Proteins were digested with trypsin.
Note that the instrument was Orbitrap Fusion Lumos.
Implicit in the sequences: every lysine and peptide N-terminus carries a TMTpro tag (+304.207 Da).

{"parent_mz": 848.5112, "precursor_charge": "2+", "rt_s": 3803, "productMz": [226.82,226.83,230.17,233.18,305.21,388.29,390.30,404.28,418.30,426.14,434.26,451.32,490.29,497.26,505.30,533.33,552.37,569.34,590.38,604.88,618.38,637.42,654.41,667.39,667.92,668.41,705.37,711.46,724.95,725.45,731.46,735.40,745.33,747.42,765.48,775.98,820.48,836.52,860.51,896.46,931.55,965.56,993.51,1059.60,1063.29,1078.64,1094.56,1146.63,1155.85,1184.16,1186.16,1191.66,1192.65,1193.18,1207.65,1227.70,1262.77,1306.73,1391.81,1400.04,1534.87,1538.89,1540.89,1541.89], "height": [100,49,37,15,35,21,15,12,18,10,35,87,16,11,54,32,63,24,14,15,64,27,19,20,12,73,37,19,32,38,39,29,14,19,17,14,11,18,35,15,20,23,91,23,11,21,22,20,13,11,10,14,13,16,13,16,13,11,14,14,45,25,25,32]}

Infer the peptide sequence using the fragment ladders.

At charge 2+, a precursor m/z of 848.5112 gives a neutral mass of 1695.008 Da.

y series, reading in from the C-terminus, initial value water plus a proton (19.018):
y1 451.32: +432.30 = K(+304.21)
y3 637.42: +186.10 = a gap that may be S + V (this step gives no order)
y4 765.48: +128.06 = Q
y5 836.52: +71.04 = A
y6 965.56: +129.04 = E
y7 1078.64: +113.08 = L/I
y9 1262.77: +184.13 = a gap that may be A + L/I (this step gives no order)
What remains between the final y ion and the whole peptide (MH+)? 433.25 = E with the terminal +304.21

b series, N-terminal residue first, counted from a proton (1.007):
b1 434.26: +433.25 = E with the terminal +304.21
b2 505.30: +71.04 = A
b3 618.38: +113.08 = L/I
b4 731.46: +113.08 = L/I
b5 860.51: +129.05 = E
b6 931.55: +71.04 = A
b7 1059.60: +128.05 = Q
b8 1146.63: +87.03 = S
Final b -> MH+ less water: 531.37 = a gap that may be K(+304.21) + V (this step gives no order)

Between the cleavages of b 1146.63 and y 451.32, by the precursor mass: 99.07 = V

The peptide assignment is EAILEAQSVK, for which the calculated mass is 1695.006 Da. The masses do not tell L from I, so that choice is not read from the ladders.

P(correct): 99%
Fragment annotation:
- 305.21: whole tag
- 434.26: b1
- 451.32: y1
- 505.30: b2
- 590.38: a3
- 618.38: b3
- 637.42: y3
- 731.46: b4
- 765.48: y4
- 836.52: y5
- 860.51: b5
- 931.55: b6
- 965.56: y6
- 1059.60: b7
- 1078.64: y7
- 1146.63: b8
- 1227.70: b9-H2O
- 1262.77: y9